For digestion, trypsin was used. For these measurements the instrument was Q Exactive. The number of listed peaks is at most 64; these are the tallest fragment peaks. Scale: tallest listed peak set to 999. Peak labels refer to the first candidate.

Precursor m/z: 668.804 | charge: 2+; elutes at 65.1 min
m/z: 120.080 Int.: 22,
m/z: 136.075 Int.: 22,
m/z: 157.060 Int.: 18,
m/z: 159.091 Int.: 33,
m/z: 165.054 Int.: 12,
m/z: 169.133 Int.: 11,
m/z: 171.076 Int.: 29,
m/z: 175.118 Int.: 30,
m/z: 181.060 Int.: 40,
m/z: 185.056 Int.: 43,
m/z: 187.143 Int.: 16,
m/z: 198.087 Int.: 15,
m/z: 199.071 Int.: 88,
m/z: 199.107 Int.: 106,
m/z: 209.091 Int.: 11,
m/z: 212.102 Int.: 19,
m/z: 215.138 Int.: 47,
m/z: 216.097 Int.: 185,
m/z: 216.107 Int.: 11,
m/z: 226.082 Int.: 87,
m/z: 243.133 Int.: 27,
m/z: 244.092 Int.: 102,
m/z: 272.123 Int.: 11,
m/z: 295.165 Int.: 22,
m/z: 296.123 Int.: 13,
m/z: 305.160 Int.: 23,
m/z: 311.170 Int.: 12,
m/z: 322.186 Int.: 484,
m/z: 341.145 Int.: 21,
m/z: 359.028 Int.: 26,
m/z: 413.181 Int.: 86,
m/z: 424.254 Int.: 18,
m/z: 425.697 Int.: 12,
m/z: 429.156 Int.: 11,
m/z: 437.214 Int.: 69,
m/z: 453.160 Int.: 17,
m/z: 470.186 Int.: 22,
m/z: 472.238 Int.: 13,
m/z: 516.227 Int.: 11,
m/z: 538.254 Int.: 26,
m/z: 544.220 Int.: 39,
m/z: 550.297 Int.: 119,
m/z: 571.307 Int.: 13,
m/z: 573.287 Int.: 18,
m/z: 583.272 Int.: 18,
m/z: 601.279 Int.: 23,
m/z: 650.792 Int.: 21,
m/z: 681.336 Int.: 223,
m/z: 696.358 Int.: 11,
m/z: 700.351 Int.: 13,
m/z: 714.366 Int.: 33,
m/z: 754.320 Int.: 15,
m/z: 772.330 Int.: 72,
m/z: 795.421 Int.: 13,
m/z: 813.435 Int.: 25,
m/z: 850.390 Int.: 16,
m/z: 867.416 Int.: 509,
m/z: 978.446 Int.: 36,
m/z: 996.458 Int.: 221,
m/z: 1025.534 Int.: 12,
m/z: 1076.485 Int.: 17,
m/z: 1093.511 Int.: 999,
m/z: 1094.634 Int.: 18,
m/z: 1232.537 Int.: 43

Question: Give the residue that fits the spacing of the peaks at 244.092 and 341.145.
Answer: gap=97.053; residue=proline (P); residue mass=97.053

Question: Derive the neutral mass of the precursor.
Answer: Computed: 1335.593 Da. Method: (m/z − 1.00728) × 2.

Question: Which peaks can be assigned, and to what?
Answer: y1 = 175.118; y2 = 322.186; y3 = 437.214; y4 = 550.297; y5 = 681.336; y6 = 867.416; y7 = 996.458; y8 = 1093.511; b2 = 244.092; b3 = 341.145; b4 = 470.186; y2-NH3 = 305.160; y6-NH3 = 850.390; y6-NH3 2+ = 425.697; y7-H2O = 978.446; y8-NH3 = 1076.485; y8-H2O 2+ = 538.254; b2-H2O = 226.082; b4-NH3 = 453.160; a2 = 216.097; int. PEW = 413.181; int. PEWM = 544.220; int. PEWMLD = 772.330; F immonium = 120.080; W immonium = 159.091

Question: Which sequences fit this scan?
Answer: NEPEWMLDFR (confidence 0.99)